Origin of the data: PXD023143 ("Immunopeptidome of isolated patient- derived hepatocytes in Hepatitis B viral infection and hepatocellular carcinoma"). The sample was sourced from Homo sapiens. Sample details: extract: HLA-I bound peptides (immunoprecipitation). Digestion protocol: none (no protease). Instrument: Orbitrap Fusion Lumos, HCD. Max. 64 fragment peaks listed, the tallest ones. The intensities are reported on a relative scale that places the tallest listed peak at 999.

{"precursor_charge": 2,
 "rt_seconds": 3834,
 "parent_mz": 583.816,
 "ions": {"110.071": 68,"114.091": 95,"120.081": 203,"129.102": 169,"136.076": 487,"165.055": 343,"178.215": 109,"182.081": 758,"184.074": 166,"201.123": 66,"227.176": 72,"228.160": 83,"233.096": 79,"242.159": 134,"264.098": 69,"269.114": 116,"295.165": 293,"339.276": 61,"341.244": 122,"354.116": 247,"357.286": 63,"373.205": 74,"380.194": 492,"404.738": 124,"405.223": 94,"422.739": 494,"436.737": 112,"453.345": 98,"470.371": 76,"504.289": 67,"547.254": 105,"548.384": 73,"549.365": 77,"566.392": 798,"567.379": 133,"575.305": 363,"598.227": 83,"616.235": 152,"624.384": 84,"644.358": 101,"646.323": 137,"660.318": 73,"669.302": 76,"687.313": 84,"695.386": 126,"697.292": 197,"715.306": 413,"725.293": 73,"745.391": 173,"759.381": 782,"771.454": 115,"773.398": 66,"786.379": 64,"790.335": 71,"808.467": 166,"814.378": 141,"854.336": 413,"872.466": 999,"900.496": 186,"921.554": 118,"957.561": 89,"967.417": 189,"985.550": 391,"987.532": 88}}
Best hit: VQRLM(+15.99)DILY
Estimated probability: 0.98
Lower-ranked matches: none found
Calculated monoisotopic mass: 1165.6165 Da; Matched intensity: 42%; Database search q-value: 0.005; Protein match: Microtubule-associated protein RP/EB family member 2 (MAPRE2, Q15555); Residues: 290-298; Precursor neutral mass: 1165.617 Da; Order taken from the database: V1-M5
Annotation: 182.081 y1 +Y, 295.165 y2 +L, 644.358 b5, 759.381 b6 +D, 380.194 b6^2, 872.466 b7 +I, 436.737 b7^2, 985.550 b8 +L, 695.386 b6-CH4SO, 808.467 b7-CH4SO, 921.554 b8-CH4SO, 957.561 a8, 575.305 p-NH3^2, 136.076 imm. Y